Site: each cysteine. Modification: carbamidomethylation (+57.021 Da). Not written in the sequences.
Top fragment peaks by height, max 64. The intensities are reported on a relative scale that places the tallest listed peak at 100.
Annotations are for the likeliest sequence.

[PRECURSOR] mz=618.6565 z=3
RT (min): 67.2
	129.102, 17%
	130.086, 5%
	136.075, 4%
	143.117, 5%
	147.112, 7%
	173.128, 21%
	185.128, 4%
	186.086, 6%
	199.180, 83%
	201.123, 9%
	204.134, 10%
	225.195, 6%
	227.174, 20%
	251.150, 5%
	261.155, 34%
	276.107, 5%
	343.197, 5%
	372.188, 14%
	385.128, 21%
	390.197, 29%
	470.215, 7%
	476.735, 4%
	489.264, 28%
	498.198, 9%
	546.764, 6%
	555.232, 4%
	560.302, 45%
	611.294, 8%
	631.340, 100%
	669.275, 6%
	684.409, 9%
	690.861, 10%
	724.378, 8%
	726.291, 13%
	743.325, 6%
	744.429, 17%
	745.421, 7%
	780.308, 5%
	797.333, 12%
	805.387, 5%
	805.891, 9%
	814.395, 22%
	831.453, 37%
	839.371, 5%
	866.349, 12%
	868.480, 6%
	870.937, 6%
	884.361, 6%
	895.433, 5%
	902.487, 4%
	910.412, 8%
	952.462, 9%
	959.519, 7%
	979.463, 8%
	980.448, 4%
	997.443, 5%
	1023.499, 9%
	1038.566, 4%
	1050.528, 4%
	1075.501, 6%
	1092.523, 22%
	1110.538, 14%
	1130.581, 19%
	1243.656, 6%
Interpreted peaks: {"129.10": "y1-H2O", "130.09": "y1-NH3", "147.11": "y1", "173.13": "internal-IS-CO", "185.13": "internal-IA", "199.18": "a2", "201.12": "internal-IS", "204.13": "y2", "227.17": "b2", "251.15": "internal-HL", "261.16": "y3", "343.20": "internal-ASIA", "372.19": "y4-H2O", "385.13": "internal-SCH", "390.20": "y4", "476.74": "b9^2", "489.26": "y5", "546.76": "b11-H2O^2", "560.30": "y6", "611.29": "b5", "631.34": "y7", "690.86": "y15^2", "724.38": "b6", "744.43": "y8", "805.39": "y17-H2O^2", "805.89": "y17-H2O^2 isotope", "814.40": "y17^2", "831.45": "y9", "870.94": "y18^2", "895.43": "b8", "902.49": "y10", "952.46": "b9", "959.52": "y11", "1023.50": "b10", "1092.52": "b11-H2O", "1110.54": "b11", "1130.58": "y13", "1243.66": "y14"}
Likeliest peptide: LISCHLGNGASIAAVEGGK 99%
Modified residues: only the fixed ones; Share of listed intensity explained: 80%; Cleavages seen: 16 of 18; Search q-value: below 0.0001; Protein match: Acetate kinase (ackA, A0ABN3ZCA5); Protein positions: 202-220; Organism: Bacillus atrophaeus; Measured neutral mass: 1852.948 Da

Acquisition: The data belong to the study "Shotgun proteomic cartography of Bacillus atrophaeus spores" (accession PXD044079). The sample analysed here came from Bacillus atrophaeus ATCC 9372. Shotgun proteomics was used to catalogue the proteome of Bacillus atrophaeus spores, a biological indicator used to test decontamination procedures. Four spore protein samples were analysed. Sample conditions: strain: ATCC 9372; material: spores; extract: SDS-PAGE single band, trypsin digest. The digesting enzyme was trypsin. Instrument used: Q Exactive HF.